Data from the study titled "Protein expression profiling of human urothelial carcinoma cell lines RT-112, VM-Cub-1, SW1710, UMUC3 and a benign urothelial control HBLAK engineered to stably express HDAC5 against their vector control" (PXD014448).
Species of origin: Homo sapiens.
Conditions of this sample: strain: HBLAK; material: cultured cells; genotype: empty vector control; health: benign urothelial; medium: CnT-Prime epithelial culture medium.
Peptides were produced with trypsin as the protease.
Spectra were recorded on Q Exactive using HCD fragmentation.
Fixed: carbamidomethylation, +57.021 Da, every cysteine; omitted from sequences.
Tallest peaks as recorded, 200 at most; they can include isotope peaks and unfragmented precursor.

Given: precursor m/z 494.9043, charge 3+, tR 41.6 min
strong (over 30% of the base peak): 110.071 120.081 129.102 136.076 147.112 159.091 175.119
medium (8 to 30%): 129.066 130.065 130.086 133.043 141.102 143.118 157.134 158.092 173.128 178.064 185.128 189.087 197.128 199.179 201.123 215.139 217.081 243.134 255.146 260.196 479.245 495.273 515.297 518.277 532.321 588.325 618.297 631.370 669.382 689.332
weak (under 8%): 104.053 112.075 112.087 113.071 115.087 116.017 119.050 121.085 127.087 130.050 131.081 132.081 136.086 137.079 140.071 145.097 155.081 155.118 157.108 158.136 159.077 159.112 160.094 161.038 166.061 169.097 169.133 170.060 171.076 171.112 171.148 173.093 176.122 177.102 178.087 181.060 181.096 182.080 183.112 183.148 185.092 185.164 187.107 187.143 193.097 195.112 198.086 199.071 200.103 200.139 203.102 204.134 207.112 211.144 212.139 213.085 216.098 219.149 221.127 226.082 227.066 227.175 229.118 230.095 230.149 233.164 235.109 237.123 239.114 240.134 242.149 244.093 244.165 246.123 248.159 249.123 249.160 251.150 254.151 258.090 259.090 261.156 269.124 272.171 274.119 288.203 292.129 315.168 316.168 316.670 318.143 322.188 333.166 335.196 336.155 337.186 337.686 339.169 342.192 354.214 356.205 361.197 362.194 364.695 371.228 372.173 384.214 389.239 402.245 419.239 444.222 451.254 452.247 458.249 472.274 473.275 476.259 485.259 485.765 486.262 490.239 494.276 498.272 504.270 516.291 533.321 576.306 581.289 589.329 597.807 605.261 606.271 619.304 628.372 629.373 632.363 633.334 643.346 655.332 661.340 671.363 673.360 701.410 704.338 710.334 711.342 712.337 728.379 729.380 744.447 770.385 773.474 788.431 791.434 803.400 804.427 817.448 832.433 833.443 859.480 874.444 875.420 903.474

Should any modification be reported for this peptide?
No, nothing to report.

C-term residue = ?
R (arginine).

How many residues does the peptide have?
Its length is 12 residues.

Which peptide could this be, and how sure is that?
CQSGFAYHLFPR, 99%

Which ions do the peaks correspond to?
120.08: immonium F
136.08: immonium Y
175.12: y1
110.07: immonium H
495.27: int. HLFP
515.30: y4-NH3
133.04: a1
669.38: y5
532.32: y4
158.09: y1-NH3
255.15: y2-NH3
419.24: y3
137.08: immonium Y isotope
112.09: immonium R-NH3
335.20: y5²⁺
832.43: y6
272.17: y2
121.09: immonium F isotope
452.25: y7²⁺
903.47: y7
176.12: y1 isotope
157.11: y1-H2O
833.44: y6 isotope
597.81: y10²⁺
292.13: int. SGF
533.32: y4 isotope
274.12: int. SGF-H2O
Looks chimeric with: AGASLWGGLR, charge 2, m/z 494.27; its peaks: b2 129.07, b3 200.10, y2 288.20, y4 402.25, y5 588.33, y6 701.41, y8 859.48